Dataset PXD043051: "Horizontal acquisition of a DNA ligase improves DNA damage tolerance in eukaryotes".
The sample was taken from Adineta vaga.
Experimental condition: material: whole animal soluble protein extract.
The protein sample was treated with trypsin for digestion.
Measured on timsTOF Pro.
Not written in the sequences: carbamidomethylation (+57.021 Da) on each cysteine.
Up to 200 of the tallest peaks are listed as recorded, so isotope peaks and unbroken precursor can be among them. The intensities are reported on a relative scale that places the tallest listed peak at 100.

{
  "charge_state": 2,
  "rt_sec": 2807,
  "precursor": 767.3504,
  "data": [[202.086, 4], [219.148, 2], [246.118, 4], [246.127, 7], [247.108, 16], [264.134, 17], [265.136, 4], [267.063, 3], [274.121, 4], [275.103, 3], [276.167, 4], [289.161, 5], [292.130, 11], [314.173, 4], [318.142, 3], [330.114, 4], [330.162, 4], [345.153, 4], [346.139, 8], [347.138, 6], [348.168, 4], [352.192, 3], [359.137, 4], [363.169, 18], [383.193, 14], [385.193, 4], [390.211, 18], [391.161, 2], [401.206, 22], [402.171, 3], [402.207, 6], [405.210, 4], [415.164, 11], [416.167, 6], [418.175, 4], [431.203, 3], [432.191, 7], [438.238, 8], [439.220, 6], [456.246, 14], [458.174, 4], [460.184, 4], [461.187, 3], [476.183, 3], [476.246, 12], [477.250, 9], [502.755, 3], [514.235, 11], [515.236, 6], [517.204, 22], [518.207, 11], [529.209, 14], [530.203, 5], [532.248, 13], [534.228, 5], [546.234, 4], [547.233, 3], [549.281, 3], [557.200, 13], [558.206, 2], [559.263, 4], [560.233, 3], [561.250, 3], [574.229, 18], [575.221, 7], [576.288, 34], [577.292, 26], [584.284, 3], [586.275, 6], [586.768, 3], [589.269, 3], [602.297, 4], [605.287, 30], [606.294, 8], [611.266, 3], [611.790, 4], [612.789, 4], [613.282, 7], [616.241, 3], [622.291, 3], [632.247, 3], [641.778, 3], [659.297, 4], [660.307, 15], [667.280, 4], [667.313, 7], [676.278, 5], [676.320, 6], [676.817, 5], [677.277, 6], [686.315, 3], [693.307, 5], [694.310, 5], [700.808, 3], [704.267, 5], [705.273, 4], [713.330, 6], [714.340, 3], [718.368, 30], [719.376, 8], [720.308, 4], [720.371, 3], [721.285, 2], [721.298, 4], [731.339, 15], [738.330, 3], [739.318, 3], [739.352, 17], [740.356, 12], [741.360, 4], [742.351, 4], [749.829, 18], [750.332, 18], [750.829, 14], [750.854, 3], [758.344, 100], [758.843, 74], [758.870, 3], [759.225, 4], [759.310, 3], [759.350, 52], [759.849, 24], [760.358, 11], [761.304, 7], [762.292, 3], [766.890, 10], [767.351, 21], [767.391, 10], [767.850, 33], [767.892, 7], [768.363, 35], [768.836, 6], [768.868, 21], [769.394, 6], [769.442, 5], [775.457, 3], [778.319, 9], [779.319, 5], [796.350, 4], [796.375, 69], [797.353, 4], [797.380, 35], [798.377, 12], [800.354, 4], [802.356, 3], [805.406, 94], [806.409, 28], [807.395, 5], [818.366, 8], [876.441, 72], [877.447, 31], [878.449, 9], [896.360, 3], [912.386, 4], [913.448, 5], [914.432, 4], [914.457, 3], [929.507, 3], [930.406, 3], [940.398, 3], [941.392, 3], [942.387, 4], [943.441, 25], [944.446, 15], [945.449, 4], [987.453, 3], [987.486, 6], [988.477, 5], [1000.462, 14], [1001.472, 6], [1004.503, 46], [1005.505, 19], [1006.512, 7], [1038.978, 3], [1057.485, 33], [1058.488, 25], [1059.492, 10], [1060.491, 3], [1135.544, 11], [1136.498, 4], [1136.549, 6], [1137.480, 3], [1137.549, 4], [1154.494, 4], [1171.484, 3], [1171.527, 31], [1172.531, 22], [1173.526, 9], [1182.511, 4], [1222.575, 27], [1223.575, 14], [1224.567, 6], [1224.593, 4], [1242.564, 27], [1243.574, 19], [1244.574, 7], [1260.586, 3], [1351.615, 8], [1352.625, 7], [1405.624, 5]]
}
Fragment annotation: 289.161 y2, 390.211 y3, 576.288 y4, 739.352 y5, 796.375 y6, 943.441 y7, 1000.462 y8, 1057.485 y9, 1171.527 y10, 586.275 y10^2, 1405.624 y12, 363.169 b3, 534.228 b5, 738.330 b7, 559.263 y4-17, 1154.494 y10-17, 694.310 y12-18^2, 345.153 b3-18, 346.139 b3-17, 460.184 b4-17, 517.204 b5-17, 574.229 b6-17, 720.308 b7-18, 721.298 b7-17, 778.319 b8-17, 940.398 b9-18, 758.344 parent-18^2, 767.351 parent^2, 518.207 b5-17 13C, 577.292 y4 13C, 740.356 y5 13C, 741.360 y5 13C2, 758.843 parent-18^2 13C, 767.850 parent^2 13C, 779.319 b8-17 13C, 797.380 y6 13C, 798.377 y6 13C2, 944.446 y7 13C, 945.449 y7 13C2, 1001.472 y8 13C, 1058.488 y9 13C, 1059.492 y9 13C2, 1060.491 y9 13C3, 1172.531 y10 13C, 1173.526 y10 13C2
Ranked matches:
1. QFSNGGFGYWTNR	near certain
Modified residues: none
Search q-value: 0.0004